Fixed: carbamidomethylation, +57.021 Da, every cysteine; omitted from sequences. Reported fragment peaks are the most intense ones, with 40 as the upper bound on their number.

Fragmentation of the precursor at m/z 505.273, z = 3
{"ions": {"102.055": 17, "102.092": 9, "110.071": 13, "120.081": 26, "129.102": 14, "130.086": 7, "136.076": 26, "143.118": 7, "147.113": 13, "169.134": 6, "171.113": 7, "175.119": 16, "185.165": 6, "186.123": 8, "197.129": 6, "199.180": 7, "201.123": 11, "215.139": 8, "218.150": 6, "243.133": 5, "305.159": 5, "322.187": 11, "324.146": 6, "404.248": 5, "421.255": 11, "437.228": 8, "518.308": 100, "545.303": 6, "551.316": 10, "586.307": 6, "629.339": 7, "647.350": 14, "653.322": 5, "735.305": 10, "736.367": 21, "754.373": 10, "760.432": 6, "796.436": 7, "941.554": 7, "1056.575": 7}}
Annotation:
102.055,imm E
175.119,y_1
215.139,b_2
1056.575,y_9
941.554,y_8
586.307,b_10^2
197.129,b_2-H2O
Putative peptide: LTQDDLETVRPAR
Posterior probability: 90%
Alternatives: none in contention
Explained intensity: 14% | Backbone bonds with an ion: 5 of 12 | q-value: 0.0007 | Protein match: Titin isoform X1 (ttn.2, A0AC58GHF7) | Position in protein: 30755-30767 | Organism: Danio rerio | Neutral mass: 1512.797 Da

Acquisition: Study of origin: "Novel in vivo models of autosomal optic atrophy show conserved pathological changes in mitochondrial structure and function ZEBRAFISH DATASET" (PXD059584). The biological material was derived from Danio rerio. The sample: material: larval heads. Peptides were produced with trypsin as the protease. The mass spectrometer was Q Exactive. Processing: isotope clusters collapsed and converted to charge 1; other peaks left as measured.